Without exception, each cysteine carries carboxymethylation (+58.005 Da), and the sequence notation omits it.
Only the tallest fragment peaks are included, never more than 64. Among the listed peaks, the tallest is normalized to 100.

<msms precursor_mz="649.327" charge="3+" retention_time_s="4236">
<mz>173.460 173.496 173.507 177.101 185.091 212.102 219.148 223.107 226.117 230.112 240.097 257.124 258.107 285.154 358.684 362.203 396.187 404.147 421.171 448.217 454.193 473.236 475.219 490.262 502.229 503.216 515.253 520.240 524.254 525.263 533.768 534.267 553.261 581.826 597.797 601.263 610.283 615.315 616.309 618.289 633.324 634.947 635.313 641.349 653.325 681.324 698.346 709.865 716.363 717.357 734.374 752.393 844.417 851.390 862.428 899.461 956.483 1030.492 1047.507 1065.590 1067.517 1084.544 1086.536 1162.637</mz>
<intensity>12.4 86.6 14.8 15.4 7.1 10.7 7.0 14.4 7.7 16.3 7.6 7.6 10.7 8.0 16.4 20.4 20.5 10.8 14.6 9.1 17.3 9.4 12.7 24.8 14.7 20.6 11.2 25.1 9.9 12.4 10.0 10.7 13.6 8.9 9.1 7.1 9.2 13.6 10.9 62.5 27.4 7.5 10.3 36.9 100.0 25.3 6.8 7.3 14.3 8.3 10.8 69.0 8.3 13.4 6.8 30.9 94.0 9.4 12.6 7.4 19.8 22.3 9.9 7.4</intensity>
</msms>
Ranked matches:
#1 QEYVLTQQGFVYQGSAK, very high
Calculated monoisotopic mass: 1944.9581 Da
Explained intensity: 56%
Bond coverage: 12 of 16
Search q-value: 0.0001
Neutral mass: 1944.959 Da
Peak identities:
a2 230.112
b2-18 240.097
int QQ 257.124
b2 258.107
y4 362.203
b3-17 404.147
b3 421.171
int VYQG 448.217
y5-17 473.236
y5 490.262
b4-18 502.229
b4-17 503.216
b4 520.240
y10-18^2 533.768
y10-17^2 534.267
y11-18^2 597.797
b5-18 615.315
b5 633.324
y6-18 635.313
y6 653.325
b6-18 716.363
b6 734.374
y7 752.393
b7-18 844.417
b7 862.428
y8 899.461
y9 956.483
b9-17 1030.492
b9 1047.507
y10-17 1067.517
y10 1084.544

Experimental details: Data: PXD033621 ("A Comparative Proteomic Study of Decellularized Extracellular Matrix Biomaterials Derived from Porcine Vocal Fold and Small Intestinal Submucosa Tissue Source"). organism=Sus scrofa. Sample details: material: small intestinal submucosa; treatment: decellularized (commercial). Enzyme: trypsin. MS used: Orbitrap Fusion.